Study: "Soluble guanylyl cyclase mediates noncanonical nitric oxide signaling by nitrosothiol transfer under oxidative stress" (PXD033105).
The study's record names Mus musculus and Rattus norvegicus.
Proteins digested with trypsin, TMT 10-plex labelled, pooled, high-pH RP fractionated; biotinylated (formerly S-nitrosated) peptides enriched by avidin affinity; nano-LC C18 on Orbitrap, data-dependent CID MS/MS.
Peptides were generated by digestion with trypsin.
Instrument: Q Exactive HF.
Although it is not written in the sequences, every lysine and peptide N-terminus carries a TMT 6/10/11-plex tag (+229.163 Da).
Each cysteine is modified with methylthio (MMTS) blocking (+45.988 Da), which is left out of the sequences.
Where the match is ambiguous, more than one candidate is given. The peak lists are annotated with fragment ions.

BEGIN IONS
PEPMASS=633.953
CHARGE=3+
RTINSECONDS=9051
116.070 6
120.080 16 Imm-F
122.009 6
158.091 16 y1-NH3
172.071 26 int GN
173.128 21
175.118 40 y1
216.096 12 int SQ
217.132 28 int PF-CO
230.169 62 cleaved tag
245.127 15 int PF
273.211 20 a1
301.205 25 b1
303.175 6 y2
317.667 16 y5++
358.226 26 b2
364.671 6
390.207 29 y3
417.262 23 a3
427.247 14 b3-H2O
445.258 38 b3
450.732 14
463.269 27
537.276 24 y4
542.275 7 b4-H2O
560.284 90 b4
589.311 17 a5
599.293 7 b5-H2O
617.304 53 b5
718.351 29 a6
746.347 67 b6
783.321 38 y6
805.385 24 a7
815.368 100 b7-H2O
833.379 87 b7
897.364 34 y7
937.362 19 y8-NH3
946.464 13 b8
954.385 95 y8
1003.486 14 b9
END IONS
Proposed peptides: {"AGSDGESIGNCPFSQR": 0.99}
Molecular formula: C74[13C]4H123N22[15N]O28S2; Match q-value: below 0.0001